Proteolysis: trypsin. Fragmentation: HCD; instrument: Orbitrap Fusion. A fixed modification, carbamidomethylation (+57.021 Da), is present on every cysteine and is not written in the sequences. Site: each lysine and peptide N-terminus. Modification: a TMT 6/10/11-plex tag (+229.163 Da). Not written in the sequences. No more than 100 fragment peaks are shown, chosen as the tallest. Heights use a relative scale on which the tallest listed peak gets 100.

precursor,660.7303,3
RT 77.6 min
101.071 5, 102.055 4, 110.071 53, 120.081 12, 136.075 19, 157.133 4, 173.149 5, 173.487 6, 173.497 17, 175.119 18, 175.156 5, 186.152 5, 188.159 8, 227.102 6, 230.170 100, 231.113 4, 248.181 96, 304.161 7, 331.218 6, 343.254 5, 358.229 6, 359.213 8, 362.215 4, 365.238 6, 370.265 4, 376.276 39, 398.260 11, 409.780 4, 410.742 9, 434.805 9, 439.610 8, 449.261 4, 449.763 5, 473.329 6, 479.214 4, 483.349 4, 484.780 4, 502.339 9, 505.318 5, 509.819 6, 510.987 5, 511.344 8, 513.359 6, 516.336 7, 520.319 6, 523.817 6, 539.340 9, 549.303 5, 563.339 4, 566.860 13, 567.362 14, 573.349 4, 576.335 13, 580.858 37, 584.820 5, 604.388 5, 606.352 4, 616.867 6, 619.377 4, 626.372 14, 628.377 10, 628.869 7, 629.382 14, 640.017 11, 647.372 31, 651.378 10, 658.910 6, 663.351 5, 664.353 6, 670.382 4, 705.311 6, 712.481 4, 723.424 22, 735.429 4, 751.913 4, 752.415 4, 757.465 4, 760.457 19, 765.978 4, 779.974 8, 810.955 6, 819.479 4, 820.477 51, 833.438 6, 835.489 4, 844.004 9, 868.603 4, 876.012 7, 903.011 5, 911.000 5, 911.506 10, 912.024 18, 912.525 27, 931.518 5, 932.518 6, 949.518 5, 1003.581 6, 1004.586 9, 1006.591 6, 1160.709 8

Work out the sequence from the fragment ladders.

Precursor neutral mass is 1979.169 Da (m/z 660.7303, charge state 3+).

From a start of water plus a proton (19.018), the y ions read from the C-terminal end:
y1 376.276: +357.258 = K(+229.16)
y2 539.340: +163.064 = Y
y3 626.372: +87.032 = S
y4 723.424: +97.052 = P
y5 820.477: +97.053 = P
y6 949.518: +129.041 = E
The last y ion falls 1030.66 short of MH+, which corresponds to an unread stretch

Reading the b ions from the N-terminus, with a proton (1.007) as the start:
b2 398.260: +397.253 = a gap that fits A + P, after taking off the terminal +229.16 (order open)
b3 511.344: +113.084 = L/I
b4 868.603: +357.259 = K(+229.16)
b6 1160.709: +292.106 = a gap that fits E + Y (order open)

b 868.603 plus y 949.518 differs from the neutral mass plus two protons by 163.06 = Y

Sequence with mass gaps: [397.253]LKYEPPSYK. Mass does not tell L from I, so L stands for either.

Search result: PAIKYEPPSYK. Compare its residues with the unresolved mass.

397.253 Da is [TMT6plex]-PA, whose residues add up to 397.253.
Total: 1979.170 Da calculated, 1979.169 Da from the precursor.

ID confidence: 99%
Peak assignments:
376.28 y1
539.34 y2
626.37 y3
723.42 y4
362.22 y4(2+)
820.48 y5
410.74 y5(2+)
949.52 y6
735.43 y8(2+)
398.26 b2
511.34 b3
868.60 b4
434.81 b4(2+)
516.34 b5(2+)
1160.71 b6
580.86 b6(2+)
629.38 b7(2+)
370.27 a2
483.35 a3
102.06 imm. E
136.08 imm. Y
230.17 tag ion